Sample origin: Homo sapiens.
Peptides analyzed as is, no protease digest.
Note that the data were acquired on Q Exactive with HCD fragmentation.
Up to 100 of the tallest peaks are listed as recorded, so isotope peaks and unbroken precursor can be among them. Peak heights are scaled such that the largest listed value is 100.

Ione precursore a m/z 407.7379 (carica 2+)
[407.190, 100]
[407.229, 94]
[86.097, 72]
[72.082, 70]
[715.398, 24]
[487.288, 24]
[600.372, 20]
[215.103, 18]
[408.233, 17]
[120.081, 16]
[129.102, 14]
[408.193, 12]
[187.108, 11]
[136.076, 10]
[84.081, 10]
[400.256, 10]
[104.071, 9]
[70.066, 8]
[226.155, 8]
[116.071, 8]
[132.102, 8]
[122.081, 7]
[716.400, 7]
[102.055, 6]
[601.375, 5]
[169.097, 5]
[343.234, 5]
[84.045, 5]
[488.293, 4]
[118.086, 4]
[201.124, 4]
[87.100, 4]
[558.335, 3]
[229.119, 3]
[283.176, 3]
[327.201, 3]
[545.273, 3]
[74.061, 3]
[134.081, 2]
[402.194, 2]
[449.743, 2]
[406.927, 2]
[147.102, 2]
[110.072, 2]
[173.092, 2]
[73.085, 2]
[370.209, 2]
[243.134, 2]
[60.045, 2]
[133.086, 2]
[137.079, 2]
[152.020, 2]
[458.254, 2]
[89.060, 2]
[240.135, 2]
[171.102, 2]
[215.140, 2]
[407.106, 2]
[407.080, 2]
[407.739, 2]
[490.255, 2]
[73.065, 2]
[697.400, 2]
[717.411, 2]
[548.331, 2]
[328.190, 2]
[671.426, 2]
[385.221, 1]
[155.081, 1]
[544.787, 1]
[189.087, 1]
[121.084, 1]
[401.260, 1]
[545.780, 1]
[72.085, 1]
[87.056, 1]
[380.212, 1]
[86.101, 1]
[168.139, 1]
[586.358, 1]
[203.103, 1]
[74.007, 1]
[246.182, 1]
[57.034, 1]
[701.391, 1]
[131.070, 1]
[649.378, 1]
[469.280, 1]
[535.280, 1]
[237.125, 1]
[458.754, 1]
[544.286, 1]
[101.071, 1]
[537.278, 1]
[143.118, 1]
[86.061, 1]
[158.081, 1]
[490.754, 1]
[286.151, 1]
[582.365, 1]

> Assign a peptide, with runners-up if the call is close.
VDISGPKV
ID confidence: very strong

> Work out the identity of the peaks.
- 60.045: imm(S)
- 70.066: imm(P)
- 72.082: imm(V)
- 73.085: imm(V) M+1
- 84.081: imm(K-NH3)
- 86.097: imm(L/I)
- 87.100: imm(L/I) M+1
- 118.086: y1
- 155.081: GP internal
- 187.108: a2
- 201.124: IS internal
- 215.103: b2
- 226.155: PK internal
- 229.119: DI internal
- 246.182: y2
- 283.176: GPK internal
- 328.190: b3
- 343.234: y3
- 370.209: SGPK internal
- 400.256: y4
- 401.260: y4 M+1
- 407.739: prec^2
- 469.280: y5-H2O
- 487.288: y5
- 488.293: y5 M+1
- 582.365: y6-H2O
- 600.372: y6
- 601.375: y6 M+1
- 715.398: y7
- 716.400: y7 M+1